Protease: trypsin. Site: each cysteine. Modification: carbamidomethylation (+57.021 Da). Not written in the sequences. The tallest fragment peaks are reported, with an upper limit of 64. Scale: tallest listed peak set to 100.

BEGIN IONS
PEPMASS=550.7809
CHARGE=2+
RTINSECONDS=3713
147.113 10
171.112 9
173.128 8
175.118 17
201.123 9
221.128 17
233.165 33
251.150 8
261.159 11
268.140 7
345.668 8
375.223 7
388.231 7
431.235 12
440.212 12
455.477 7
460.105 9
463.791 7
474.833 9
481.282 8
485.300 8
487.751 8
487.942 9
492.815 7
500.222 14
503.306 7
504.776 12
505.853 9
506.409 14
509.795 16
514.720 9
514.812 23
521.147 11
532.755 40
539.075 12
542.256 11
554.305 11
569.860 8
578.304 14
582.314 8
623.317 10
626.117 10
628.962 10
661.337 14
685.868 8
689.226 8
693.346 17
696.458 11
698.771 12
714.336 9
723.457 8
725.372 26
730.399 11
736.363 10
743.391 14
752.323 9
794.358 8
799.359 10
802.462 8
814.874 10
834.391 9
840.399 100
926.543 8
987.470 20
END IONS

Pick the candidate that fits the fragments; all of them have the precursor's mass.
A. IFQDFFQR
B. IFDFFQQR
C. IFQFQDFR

Option: B; peptide: IFDFFQQR. Compare the matched b and y ions: 4 for A, 7 for B and 4 for C.

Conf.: 99%
Fragment assignments:
mz,ion
175.118,y1
431.235,y3
578.304,y4
725.372,y5
840.399,y6
987.470,y7
261.159,b2
233.165,a2